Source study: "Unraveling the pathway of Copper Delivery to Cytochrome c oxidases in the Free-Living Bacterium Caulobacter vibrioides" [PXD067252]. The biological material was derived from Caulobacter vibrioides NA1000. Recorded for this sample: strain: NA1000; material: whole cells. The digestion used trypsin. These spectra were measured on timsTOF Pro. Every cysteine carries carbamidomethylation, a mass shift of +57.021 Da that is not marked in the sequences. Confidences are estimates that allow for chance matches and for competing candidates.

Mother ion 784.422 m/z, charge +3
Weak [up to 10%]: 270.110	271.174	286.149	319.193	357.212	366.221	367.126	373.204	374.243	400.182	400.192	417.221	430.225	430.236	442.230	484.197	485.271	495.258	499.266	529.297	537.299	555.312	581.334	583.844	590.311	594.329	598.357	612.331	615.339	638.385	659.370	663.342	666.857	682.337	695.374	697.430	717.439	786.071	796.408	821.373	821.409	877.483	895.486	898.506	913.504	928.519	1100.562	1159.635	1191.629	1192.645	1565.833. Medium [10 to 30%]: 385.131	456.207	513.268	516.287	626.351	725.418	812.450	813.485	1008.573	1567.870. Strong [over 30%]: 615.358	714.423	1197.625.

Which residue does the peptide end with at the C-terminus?
R, that is, arginine.

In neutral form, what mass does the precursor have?
2350.244 Da. Working: subtract the proton mass 1.00728 from the m/z, then multiply by 3.

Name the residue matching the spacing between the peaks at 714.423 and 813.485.
Observed difference: 99.062. Matching residue: valine (V). Residue mass: 99.068.

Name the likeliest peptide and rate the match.
AGIEAALVSTLQPGDDVVVVNAGR
Conf.: 0.99
Alternatives: -

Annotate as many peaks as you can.
y12 1197.625, y7 714.423, y6 615.358, b7 626.351, b8 725.418, b6 513.268, y5 516.287, y8 813.485, b11-H2O 1008.573, b9 812.450, y9 928.519, b10-H2O 895.486, int(STLQ) 430.225, y4 417.221, y11 1100.562, a7 598.357, b10 913.504, a6 485.271, b6-H2O 495.258, b5 442.230, y4-NH3 400.192, y13^2+ 663.342, int(PGD) 270.110, y3-NH3 286.149, y12-H2O^2+ 590.311, y5-NH3 499.266

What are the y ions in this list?
y4, y5, y6, y7, y8, y9, y11, y12 and y13.

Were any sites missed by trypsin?
None were missed.